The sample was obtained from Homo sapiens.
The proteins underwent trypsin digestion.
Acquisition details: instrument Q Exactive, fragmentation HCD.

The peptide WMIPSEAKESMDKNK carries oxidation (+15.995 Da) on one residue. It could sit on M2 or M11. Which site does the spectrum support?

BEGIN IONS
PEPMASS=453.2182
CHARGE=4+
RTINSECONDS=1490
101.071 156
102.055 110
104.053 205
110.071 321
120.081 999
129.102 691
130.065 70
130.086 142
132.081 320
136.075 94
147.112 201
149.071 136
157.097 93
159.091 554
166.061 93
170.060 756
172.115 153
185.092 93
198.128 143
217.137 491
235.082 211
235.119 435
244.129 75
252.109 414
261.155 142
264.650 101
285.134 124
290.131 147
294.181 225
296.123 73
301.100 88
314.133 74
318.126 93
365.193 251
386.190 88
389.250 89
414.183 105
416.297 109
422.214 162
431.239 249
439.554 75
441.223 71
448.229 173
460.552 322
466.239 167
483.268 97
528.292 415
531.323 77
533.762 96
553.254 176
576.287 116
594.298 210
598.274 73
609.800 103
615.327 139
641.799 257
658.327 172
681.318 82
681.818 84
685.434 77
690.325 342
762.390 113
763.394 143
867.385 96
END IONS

The modification is located at M11, i.e. WMIPSEAKESM[Oxidation]DKNK. With the modification on M11 there is a fit to y12 3+ at 460.552, y11 2+ at 641.799 and y12 2+ at 690.325; with it on M2 there is not.

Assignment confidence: very strong, 99%
Assignments: 129.10 y1-H2O | 159.09 imm. W | 690.33 y12 2+ | 460.55 y12 3+ | 641.80 y11 2+ | 104.05 imm. M | 147.11 y1 | 658.33 y12-CH4SO 2+ | 290.13 a2 | 261.16 y2 | 130.09 y1-NH3 | 102.06 imm. E | 609.80 y11-CH4SO 2+ | 867.39 y7 | 533.76 y9 2+ | 318.13 b2 | 389.25 y3 | 681.82 y12-NH3 2+ | 681.32 y12-H2O 2+ | 244.13 y2-NH3 | 314.13 int PSE | 296.12 int PSE-H2O
Another precursor seems to contribute: NHLTQFSPHFK [z=3] - 252.11 b2 | 294.18 y2 | 365.19 b3 | 431.24 y3 | 466.24 b4 | 528.29 y4 | 594.30 b5 | 615.33 y5 | 762.39 y6